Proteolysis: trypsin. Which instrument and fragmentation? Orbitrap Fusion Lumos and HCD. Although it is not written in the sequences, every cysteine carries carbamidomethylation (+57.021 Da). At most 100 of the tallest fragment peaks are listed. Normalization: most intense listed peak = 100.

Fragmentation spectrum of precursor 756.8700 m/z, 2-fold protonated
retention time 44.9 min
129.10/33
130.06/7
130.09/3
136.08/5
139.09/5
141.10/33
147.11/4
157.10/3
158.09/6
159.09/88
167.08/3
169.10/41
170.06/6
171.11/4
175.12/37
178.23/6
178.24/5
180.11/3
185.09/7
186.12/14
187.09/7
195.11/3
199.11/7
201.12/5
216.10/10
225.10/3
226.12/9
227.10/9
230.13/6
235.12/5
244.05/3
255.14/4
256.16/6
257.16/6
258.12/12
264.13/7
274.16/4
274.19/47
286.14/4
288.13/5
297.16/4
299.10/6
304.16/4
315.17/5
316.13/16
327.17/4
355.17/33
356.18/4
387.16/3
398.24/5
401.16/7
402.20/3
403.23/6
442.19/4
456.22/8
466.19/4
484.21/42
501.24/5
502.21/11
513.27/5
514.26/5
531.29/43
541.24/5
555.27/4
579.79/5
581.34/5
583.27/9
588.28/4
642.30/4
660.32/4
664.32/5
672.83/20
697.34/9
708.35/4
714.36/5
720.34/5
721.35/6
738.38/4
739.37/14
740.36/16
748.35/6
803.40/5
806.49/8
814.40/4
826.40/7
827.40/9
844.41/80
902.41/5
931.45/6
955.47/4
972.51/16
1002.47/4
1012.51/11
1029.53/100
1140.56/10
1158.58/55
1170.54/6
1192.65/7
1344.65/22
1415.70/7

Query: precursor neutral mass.
Mass (neutral) 1511.725 Da, computed as (m/z − 1.00728) × 2.

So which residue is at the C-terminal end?
R (arginine).

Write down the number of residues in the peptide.
Residues: 13.

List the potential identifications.
PAWEGKSPEQEVR
Conf.: 99%

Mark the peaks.
141.10 (a2) | 157.10 (int SP-CO) | 158.09 (y1-NH3) | 159.09 (imm(W)) | 167.08 (int SP-H2O) | 169.10 (b2) | 175.12 (y1) | 185.09 (int SP) | 186.12 (int GK) | 199.11 (int PE-CO) | 227.10 (int PE) | 230.13 (int AW-CO) | 257.16 (y2-NH3) | 258.12 (int AW) | 274.19 (y2) | 288.13 (int WE-CO) | 297.16 (int EGK-H2O) | 315.17 (int EGK) | 316.13 (int WE) | 355.17 (b3) | 387.16 (int AWE) | 402.20 (int EGKS) | 403.23 (y3) | 442.19 (int SPEQ) | 484.21 (b4) | 514.26 (y4-NH3) | 531.29 (y4) | 541.24 (b5) | 579.79 (y10++) | 583.27 (int PEQEV) | 660.32 (y5) | 664.32 (y11-NH3++) | 672.83 (y11++) | 708.35 (y12++) | 739.37 (y6-H2O) | 740.36 (y6-NH3) | 748.35 (precursor-NH3++) | 826.40 (y7-H2O) | 827.40 (y7-NH3) | 844.41 (y7) | 955.47 (y8-NH3) | 972.51 (y8) | 1012.51 (y9-NH3) | 1029.53 (y9) | 1140.56 (y10-H2O) | 1158.58 (y10) | 1344.65 (y11) | 1415.70 (y12)

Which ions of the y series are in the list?
y1, y2, y3, y4, y5, y7, y8, y9, y10, y11 and y12.

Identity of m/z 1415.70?
The peak at m/z 1415.70 belongs to y12, i.e. the last 12 residues (AWEGKSPEQEVR), charge 1+.